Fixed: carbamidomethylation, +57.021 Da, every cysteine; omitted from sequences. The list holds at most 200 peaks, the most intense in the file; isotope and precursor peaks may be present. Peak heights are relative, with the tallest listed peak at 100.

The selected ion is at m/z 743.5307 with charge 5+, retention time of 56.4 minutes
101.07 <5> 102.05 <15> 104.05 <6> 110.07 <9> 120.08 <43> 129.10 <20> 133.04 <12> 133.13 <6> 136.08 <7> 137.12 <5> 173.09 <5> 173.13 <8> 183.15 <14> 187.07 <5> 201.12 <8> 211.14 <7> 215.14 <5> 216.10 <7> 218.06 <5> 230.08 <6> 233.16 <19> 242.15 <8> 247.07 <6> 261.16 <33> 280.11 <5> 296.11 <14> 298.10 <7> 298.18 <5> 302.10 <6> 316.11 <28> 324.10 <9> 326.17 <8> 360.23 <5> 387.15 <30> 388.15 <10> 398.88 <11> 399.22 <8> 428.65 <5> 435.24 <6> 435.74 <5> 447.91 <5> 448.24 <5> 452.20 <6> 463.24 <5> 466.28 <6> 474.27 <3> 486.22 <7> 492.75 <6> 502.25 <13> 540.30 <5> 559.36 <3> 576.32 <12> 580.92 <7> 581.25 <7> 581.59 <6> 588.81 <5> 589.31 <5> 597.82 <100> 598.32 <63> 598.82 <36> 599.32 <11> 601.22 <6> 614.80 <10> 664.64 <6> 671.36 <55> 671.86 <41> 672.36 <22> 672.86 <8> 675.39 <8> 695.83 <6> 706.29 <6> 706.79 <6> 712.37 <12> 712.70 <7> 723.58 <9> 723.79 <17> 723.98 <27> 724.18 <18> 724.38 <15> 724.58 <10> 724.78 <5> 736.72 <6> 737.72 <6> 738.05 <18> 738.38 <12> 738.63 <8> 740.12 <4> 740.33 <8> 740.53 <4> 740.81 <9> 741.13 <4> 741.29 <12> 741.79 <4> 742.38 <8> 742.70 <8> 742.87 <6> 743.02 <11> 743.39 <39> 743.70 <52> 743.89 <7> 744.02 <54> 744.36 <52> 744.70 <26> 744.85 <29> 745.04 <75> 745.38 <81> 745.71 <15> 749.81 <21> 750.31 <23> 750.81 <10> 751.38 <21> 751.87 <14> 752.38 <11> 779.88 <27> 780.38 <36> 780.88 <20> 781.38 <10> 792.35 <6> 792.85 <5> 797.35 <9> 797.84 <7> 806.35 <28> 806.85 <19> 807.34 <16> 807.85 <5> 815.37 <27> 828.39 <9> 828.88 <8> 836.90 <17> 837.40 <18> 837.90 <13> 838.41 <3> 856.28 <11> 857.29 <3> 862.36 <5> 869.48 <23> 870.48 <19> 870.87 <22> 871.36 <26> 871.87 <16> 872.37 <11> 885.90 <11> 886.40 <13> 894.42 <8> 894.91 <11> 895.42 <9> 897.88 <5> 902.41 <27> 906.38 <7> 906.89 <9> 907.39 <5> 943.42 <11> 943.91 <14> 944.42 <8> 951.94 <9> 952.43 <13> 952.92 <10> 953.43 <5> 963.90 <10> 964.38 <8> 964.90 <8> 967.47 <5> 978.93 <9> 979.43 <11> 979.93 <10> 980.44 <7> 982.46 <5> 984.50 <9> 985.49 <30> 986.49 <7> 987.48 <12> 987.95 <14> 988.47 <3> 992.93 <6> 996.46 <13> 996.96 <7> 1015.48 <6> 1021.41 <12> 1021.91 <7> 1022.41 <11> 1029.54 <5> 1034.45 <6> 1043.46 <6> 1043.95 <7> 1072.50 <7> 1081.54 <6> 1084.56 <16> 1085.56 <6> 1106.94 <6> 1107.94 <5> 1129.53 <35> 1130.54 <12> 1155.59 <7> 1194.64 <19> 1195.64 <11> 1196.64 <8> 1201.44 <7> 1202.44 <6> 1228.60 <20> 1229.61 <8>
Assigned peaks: 102.05 [imm. E]; 110.07 [imm. H]; 120.08 [imm. F]; 129.10 [y1-H2O]; 133.04 [a1]; 136.08 [imm. Y]; 173.13 [int. LS-CO]; 183.15 [int. PL-CO]; 187.07 [int. AD]; 201.12 [int. LS]; 211.14 [int. PL]; 218.06 [int. CG]; 230.08 [int. DN]; 296.11 [a2]; 298.10 [b4-NH3++]; 298.18 [int. PLS]; 302.10 [int. ADD]; 316.11 [int. EAD]; 324.10 [b2]; 326.17 [int. PLD]; 398.88 [y10+++]; 399.22 [y10+++ isotope]; 428.65 [b6++]; 435.24 [y7++]; 435.74 [y7++ isotope]; 447.91 [y11+++]; 448.24 [y11+++ isotope]; 452.20 [b3]; 463.24 [y3]; 492.75 [y8++]; 540.30 [int. PLSIE]; 576.32 [y4]; 580.92 [b14+++]; 581.25 [b14+++ isotope]; 581.59 [b14+++ 2nd isotope]; 588.81 [y10-H2O++]; 589.31 [y10-NH3++]; 597.82 [y10++]; 598.32 [y10++ isotope]; 598.82 [y10++ 2nd isotope]; 599.32 [y10++ 3rd isotope]; 601.22 [b9++]; 671.36 [y11++]; 671.86 [y11++ isotope]; 672.36 [y11++ 2nd isotope]; 672.86 [y11++ 3rd isotope]; 675.39 [y5]; 706.29 [b11++]; 706.79 [b11++ isotope]; 740.12 [precursor-NH3^5]; 740.33 [precursor-NH3^5 isotope]; 740.53 [precursor-NH3^5 2nd isotope]; 741.29 [b12-NH3++]; 741.79 [b12-NH3++ isotope]; 749.81 [b12++]; 750.31 [b12++ isotope]; 750.81 [b12++ 2nd isotope]; 751.38 [y12++]; 751.87 [y12++ isotope]; 752.38 [y12++ 2nd isotope]; 779.88 [y13++]; 780.38 [y13++ isotope]; 780.88 [y13++ 2nd isotope]; 781.38 [y13++ 3rd isotope]; 797.35 [b13-H2O++]; 797.84 [b13-H2O++ isotope]; 806.35 [b13++]; 806.85 [b13++ isotope]; 828.39 [y14-NH3++]; 836.90 [y14++]; 837.40 [y14++ isotope]; 837.90 [y14++ 2nd isotope]; 838.41 [y14++ 3rd isotope]; 856.28 [b6]; 857.29 [b6 isotope]; 862.36 [b14-NH3++]; 869.48 [y7]; 870.48 [y7 isotope]; 870.87 [b14++]; 885.90 [y15-NH3++]; 886.40 [y15-NH3++ isotope]; 894.42 [y15++]; 897.88 [b15-NH3++]; 906.38 [b15++]; 906.89 [b15++ isotope]; 907.39 [b15++ 2nd isotope]; 943.42 [y16-NH3++]; 943.91 [y16-NH3++ isotope]; 944.42 [y16-NH3++ 2nd isotope]; 951.94 [y16++]; 963.90 [b16++]; 967.47 [y8-NH3]; 978.93 [y17-NH3++]; 979.43 [y17-NH3++ isotope]; 979.93 [y17-NH3++ 2nd isotope]; 980.44 [y17-NH3++ 3rd isotope]; 984.50 [y8]; 1021.41 [b17++]; 1021.91 [b17++ isotope]; 1022.41 [b17++ 2nd isotope]; 1043.46 [y18-NH3++]; 1106.94 [b19++]; 1194.64 [y10]; 1195.64 [y10 isotope]; 1196.64 [y10 2nd isotope]; 1201.44 [b9]; 1202.44 [b9 isotope]
Candidates, best first: {"CYKCEDCGKPLSIEADDNGCFPLDGHVLCRK": "99%"}
Monoisotopic mass: 3712.6201 Da | Precursor mass error: -0.8 ppm | Source protein: Zyxin (ZYX, Q15942) | Position in protein: 534-564 | Order taken from the database: C1-Y2, C4-D6, C7-K9, P10-L11, P22-L23, G25-H26, C29-K31

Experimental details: The biological source of the sample is Homo sapiens. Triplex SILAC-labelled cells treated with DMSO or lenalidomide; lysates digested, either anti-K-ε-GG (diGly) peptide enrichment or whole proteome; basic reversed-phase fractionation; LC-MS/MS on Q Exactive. Experimental condition: extract: whole proteome; method: triplex SILAC (light/medium/heavy), basic reversed-phase fractionation, Q Exactive; silac mix: light lenalidomide 1 uM, medium lenalidomide 10 uM, heavy DMSO; fraction: 06. The enzyme used for digestion was trypsin. Precursors were fragmented using HCD.